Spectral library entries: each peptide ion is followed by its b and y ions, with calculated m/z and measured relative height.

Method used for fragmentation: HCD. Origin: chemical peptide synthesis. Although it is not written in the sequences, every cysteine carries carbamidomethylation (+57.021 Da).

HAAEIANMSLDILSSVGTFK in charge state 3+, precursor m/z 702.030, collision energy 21
147.113 | 5 (y1)
209.103 | 1 (b2)
294.181 | 10 (y2)
297.156 | 2 (b6++)
354.177 | 7 (b7++)
395.229 | 30 (y3)
409.183 | 4 (b4)
419.697 | 11 (b8++)
452.250 | 23 (y4)
463.213 | 23 (b9++)
476.279 | 4 (y9++)
519.755 | 6 (b10++)
522.267 | 11 (b5)
551.319 | 15 (y5)
577.269 | 51 (b11++)
590.335 | 4 (y11++)
593.304 | 12 (b6)
633.811 | 67 (b12++)
638.351 | 38 (y6)
690.353 | 46 (b13++)
699.371 | 2 (y13++)
707.347 | 34 (b7)
725.383 | 100 (y7)
733.869 | 16 (b14++)
838.467 | 73 (y8)
855.430 | 7 (b17++)
905.954 | 1 (b18++)
925.420 | 12 (b9)
951.551 | 18 (y9)
1038.504 | 5 (b10)
1066.578 | 43 (y10)
1153.531 | 47 (b11)
1179.662 | 9 (y11)
1379.699 | 2 (b13)

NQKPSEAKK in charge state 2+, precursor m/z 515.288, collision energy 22
147.113 | 35 (y1)
243.109 | 67 (b2)
275.208 | 5 (y2)
346.245 | 16 (y3)
371.204 | 14 (b3)
394.237 | 10 (y7++)
442.235 | 12 (b8++)
458.267 | 11 (y8++)
659.372 | 100 (y6)
684.331 | 14 (b6)
755.368 | 9 (b7)
787.467 | 45 (y7)
883.463 | 33 (b8)

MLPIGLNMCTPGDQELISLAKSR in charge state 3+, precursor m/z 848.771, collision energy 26
175.119 | 15 (y1)
245.132 | 65 (b2)
262.151 | 21 (y2)
342.185 | 24 (b3)
572.838 | 16 (y10++)
574.367 | 15 (y5)
661.399 | 45 (y6)
707.388 | 77 (y13++)
757.912 | 24 (y14++)
774.483 | 34 (y7)
837.928 | 29 (y15++)
903.448 | 21 (y16++)
960.469 | 72 (y17++)
1017.011 | 20 (y18++)
1045.522 | 88 (y19++)
1150.590 | 100 (y21++)
1316.717 | 15 (y12)
1413.770 | 23 (y13)

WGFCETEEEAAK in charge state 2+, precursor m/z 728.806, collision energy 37
147.113 | 39 (y1)
218.150 | 41 (y2)
244.108 | 100 (b2)
289.187 | 55 (y3)
389.185 | 1 (y7++)
391.176 | 22 (b3)
418.230 | 43 (y4)
533.721 | 4 (y9++)
547.272 | 40 (y5)
551.207 | 3 (b4)
676.315 | 26 (y6)
680.250 | 1 (b5)
777.362 | 49 (y7)
906.405 | 31 (y8)
1039.383 | 1 (b8)
1066.436 | 30 (y9)
1213.504 | 8 (y10)
1270.526 | 19 (y11)

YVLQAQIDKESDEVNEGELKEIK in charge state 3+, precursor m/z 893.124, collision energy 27
147.113 | 19 (y1)
260.197 | 35 (y2)
263.139 | 100 (b2)
376.223 | 22 (b3)
389.239 | 13 (y3)
408.745 | 3 (y7++)
473.266 | 5 (y8++)
504.282 | 19 (b4)
517.334 | 10 (y4)
530.288 | 23 (y9++)
530.295 | 23 (b9++)
575.319 | 14 (b5)
579.822 | 15 (y10++)
594.817 | 4 (b10++)
630.419 | 10 (y5)
638.333 | 2 (b11++)
644.343 | 12 (y11++)
695.846 | 11 (b12++)
701.857 | 4 (y12++)
703.377 | 12 (b6)
745.373 | 6 (y13++)
759.461 | 4 (y6)
760.367 | 21 (b13++)
809.894 | 11 (y14++)
809.902 | 11 (b14++)
816.483 | 47 (y7)
866.923 | 6 (b15++)
873.941 | 14 (y15++)
931.444 | 32 (b16++)
931.455 | 32 (y16++)
945.525 | 17 (y8)
987.997 | 25 (y17++)
1024.476 | 3 (b18++)
1052.026 | 33 (y18++)
1059.568 | 57 (y9)
1059.583 | 57 (b9)
1081.018 | 2 (b19++)
1087.545 | 72 (y19++)
1145.066 | 3 (b20++)
1151.574 | 40 (y20++)
1158.636 | 12 (y10)
1188.626 | 6 (b10)
1208.116 | 75 (y21++)
1209.587 | 36 (b21++)
1257.650 | 6 (y22++)
1266.129 | 10 (b22++)
1275.658 | 6 (b11)
1287.679 | 6 (y11)
1390.685 | 8 (b12)
1402.706 | 3 (y12)
1489.738 | 4 (y13)
1519.728 | 9 (b13)
1618.781 | 8 (y14)
1618.796 | 8 (b14)
1861.881 | 2 (b16)
1861.903 | 2 (y16)

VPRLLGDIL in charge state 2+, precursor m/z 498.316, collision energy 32
132.102 | 16 (y1)
197.128 | 1 (b2)
245.186 | 4 (y2)
353.230 | 2 (b3)
376.227 | 10 (b7++)
466.314 | 1 (b4)
579.398 | 3 (b5)
636.419 | 2 (b6)
751.446 | 100 (b7)
799.504 | 2 (y7)
864.530 | 16 (b8)
896.556 | 6 (y8)

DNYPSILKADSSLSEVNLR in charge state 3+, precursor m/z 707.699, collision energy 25
175.119 | 3 (y1)
230.077 | 51 (b2)
288.203 | 1 (y2)
359.198 | 1 (y6++)
393.140 | 12 (b3)
402.246 | 5 (y3)
415.740 | 1 (y7++)
501.314 | 9 (y4)
630.357 | 10 (y5)
646.312 | 2 (b12++)
659.852 | 4 (y12++)
690.309 | 1 (b6)
702.854 | 1 (b13++)
716.394 | 7 (y13++)
717.389 | 34 (y6)
746.370 | 1 (b14++)
772.936 | 2 (y14++)
803.393 | 1 (b7)
816.452 | 7 (y15++)
830.473 | 6 (y7)
864.978 | 100 (y16++)
917.505 | 4 (y8)
931.488 | 4 (b8)
946.510 | 10 (y17++)
1004.537 | 5 (y9)
1119.564 | 4 (y10)
1190.601 | 8 (y11)
1291.616 | 2 (b12)
1318.696 | 2 (y12)

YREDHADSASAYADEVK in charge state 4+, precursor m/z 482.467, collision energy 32
147.113 | 23 (y1)
246.181 | 30 (y2)
281.148 | 2 (y5++)
320.172 | 1 (b2)
325.470 | 1 (b8+++)
351.154 | 18 (b5++)
362.679 | 10 (y6++)
375.224 | 11 (y3)
386.672 | 12 (b6++)
444.186 | 67 (b7++)
449.214 | 2 (b3)
487.702 | 74 (b8++)
490.251 | 44 (y4)
523.220 | 35 (b9++)
561.288 | 100 (y5)
564.241 | 9 (b4)
566.736 | 48 (b10++)
602.255 | 16 (b11++)
683.787 | 2 (b12++)
701.300 | 12 (b5)
724.351 | 34 (y6)
772.337 | 8 (b6)
795.388 | 5 (y7)
887.364 | 7 (b7)
974.396 | 2 (b8)
1045.433 | 1 (b9)
1203.503 | 2 (b11)

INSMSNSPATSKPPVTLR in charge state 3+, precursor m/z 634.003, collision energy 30
175.119 | 11 (y1)
228.134 | 56 (b2)
288.203 | 1 (y2)
293.190 | 1 (y5++)
315.166 | 29 (b3)
341.716 | 18 (y6++)
389.251 | 6 (y3)
499.803 | 4 (y9++)
535.322 | 2 (y10++)
583.848 | 49 (y11++)
585.372 | 11 (y5)
627.364 | 22 (y12++)
682.425 | 100 (y6)
684.386 | 28 (y13++)
727.902 | 91 (y14++)
793.422 | 33 (y15++)
836.938 | 96 (y16++)
893.959 | 37 (y17++)
897.552 | 14 (y8)
998.599 | 7 (y9)
1069.636 | 5 (y10)
1166.689 | 21 (y11)
1253.721 | 3 (y12)
1454.796 | 2 (y14)

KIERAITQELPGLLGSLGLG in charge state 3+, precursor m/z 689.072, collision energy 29
189.123 | 28 (y2)
242.186 | 3 (b2)
246.145 | 13 (y3)
359.229 | 6 (y4)
503.282 | 2 (y6)
535.304 | 12 (b9++)
591.846 | 23 (b10++)
616.366 | 3 (y7)
640.372 | 4 (b11++)
668.883 | 30 (b12++)
725.425 | 100 (b13++)
781.967 | 34 (b14++)
810.478 | 30 (b15++)
853.994 | 63 (b16++)
883.525 | 8 (y10)
910.536 | 12 (b17++)
912.515 | 6 (y18++)
939.046 | 85 (b18++)
1069.600 | 4 (b9)
1182.684 | 16 (b10)